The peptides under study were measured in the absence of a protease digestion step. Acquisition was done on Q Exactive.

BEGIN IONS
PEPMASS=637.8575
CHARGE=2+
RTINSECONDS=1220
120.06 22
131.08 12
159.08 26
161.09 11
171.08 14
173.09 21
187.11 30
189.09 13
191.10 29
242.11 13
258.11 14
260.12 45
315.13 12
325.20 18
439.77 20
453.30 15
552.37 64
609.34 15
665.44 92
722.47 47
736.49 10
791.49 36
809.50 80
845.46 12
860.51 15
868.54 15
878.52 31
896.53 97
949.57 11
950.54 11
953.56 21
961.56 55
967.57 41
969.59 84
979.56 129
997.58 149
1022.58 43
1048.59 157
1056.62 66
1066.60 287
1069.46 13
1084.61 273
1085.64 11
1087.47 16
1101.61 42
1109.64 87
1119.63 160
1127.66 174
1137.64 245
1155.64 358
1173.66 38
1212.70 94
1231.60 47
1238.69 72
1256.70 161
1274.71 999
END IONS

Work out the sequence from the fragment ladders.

The neutral mass of the precursor (m/z 637.8575, 2+) is 1273.700 Da.

b ions, from the N-terminus, starting at a proton (1.007):
b? 325.20: +324.19 = residues left unassigned
b? 453.30: +128.10 = K
b? 552.37: +99.07 = V
b? 665.44: +113.07 = L/I
b? 722.47: +57.03 = G
b? 809.50: +87.03 = S
b? 896.53: +87.03 = S
b? 997.58: +101.05 = T
b? 1084.61: +87.03 = S
b? 1155.64: +71.03 = A
Last b -> MH+ - H2O (whole peptide): 101.06 = T

The steps fix <gap 324.19>KVLGSSTSAT, where a mass stands for residues that they leave open. Each L may be isoleucine.

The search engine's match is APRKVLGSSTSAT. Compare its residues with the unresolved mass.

324.19 = APR (calculated 324.191)
Whole peptide: calculated 1273.699 Da, measured 1273.700.

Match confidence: confident
Peak assignments: 1274.71 is p, 1155.64 is b12, 1066.60 is b11-H2O, 1084.61 is b11, 1137.64 is b12-H2O, 1127.66 is a12, 997.58 is b10, 979.56 is b10-H2O, 896.53 is b9, 665.44 is b6, 969.59 is a10, 809.50 is b8, 1056.62 is a11, 552.37 is b5, 722.47 is b7, 260.12 is y3-H2O, 791.49 is b8-H2O, 878.52 is b9-H2O, 191.10 is y2, 159.08 is SA internal, 173.09 is y2-H2O, 439.77 is b9-H2O++, 325.20 is b3, 453.30 is b4, 868.54 is a9, 171.08 is ST-H2O internal, 189.09 is ST internal, 131.08 is SA-CO internal, 161.09 is ST-CO internal